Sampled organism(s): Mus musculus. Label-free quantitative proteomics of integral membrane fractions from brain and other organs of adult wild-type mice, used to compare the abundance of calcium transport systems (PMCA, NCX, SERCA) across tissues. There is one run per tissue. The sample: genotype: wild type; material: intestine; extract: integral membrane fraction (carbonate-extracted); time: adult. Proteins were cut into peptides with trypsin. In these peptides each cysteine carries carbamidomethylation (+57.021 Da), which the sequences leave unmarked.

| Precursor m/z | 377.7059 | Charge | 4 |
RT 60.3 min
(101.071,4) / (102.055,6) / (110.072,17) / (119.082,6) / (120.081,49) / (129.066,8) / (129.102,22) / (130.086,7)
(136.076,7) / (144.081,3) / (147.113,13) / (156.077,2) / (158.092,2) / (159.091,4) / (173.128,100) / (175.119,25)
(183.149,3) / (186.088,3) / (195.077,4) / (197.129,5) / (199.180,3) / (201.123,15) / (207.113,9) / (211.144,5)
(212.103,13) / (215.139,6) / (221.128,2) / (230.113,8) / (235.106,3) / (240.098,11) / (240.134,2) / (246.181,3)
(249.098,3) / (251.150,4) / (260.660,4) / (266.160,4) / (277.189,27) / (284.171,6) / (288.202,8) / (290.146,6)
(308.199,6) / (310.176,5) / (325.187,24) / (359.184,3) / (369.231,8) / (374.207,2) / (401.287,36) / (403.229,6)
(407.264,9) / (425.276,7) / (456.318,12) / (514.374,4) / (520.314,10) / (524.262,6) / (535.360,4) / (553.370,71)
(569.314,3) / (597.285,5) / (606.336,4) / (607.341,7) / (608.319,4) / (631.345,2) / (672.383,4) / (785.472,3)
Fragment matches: 147.113 is y1 | 284.171 is y2 | 672.383 is y5 | 785.472 is y6 | 569.314 is y9^2+ | 129.102 is y1-H2O | 130.086 is y1-NH3 | 266.160 is y2-H2O | 215.139 is a2 | 101.071 is immonium Q | 102.055 is immonium E | 110.072 is immonium H | 120.081 is immonium F
Sequence: IEQSQHLFQIHK [very likely, 90%]
Error: +0.1 ppm
Matched intensity: 21%
Measured neutral mass: 1506.794 Da
Order not shown by the fragments: I1-Q3, S4-H6, F8-I10